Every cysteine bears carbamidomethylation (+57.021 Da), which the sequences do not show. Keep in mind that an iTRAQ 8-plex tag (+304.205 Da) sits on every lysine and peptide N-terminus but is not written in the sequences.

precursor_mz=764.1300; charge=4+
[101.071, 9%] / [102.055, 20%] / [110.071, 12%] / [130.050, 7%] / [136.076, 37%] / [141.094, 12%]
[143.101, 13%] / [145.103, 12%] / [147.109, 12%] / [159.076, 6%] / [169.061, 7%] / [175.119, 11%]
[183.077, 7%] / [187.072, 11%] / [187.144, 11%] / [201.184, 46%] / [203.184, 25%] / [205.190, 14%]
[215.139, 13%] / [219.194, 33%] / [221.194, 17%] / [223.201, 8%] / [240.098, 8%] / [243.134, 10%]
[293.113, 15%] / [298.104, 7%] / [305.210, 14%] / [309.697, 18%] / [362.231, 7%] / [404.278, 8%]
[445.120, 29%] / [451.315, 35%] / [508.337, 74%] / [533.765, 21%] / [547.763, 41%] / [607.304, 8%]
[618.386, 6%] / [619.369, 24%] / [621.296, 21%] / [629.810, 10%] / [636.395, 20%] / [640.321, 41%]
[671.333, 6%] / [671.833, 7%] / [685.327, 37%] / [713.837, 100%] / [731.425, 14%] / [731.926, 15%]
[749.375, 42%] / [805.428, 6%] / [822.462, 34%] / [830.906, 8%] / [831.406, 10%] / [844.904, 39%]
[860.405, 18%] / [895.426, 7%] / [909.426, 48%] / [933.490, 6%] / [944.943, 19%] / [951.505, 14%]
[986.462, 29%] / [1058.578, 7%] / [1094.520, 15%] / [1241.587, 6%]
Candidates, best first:
1. GYDYGPHFQGVYEATLEGEQGK, 99%
Elemental formula: C124[13C]14H201N33[15N]2O43
Error: -3.9 ppm
Share of listed intensity explained: 64%
Bonds covered: 15 of 21
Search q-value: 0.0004
Measured neutral mass: 3052.491 Da
Ions assigned: y1 451.315, y2 508.337, y3 636.395, y5 822.462, y6 951.505, b1 362.231, b3 640.321, b5 860.405, b7 1094.520, b7²⁺ 547.763, b8 1241.587, b8²⁺ 621.296, b9²⁺ 685.327, b10²⁺ 713.837, b12²⁺ 844.904, b13²⁺ 909.426, b14²⁺ 944.943, y3-H2O 618.386, y3-NH3 619.369, y6-H2O 933.490, b15-H2O²⁺ 986.462, internal EG-CO 159.076, internal EG-H2O 169.061, internal EG 187.072, internal TL-CO 187.144, internal TL 215.139, internal LE 243.134, internal YE 293.113, Q immonium 101.071, E immonium 102.055, H immonium 110.071, Y immonium 136.076, cleaved tag 305.210

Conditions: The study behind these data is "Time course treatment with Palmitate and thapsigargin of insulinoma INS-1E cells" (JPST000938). Origin (species): Rattus rattus. The sample: material: INS-1E insulinoma cells; strain: INS-1E. The protease used was trypsin. The instrument was LTQ Orbitrap Velos, and the fragmentation method was HCD.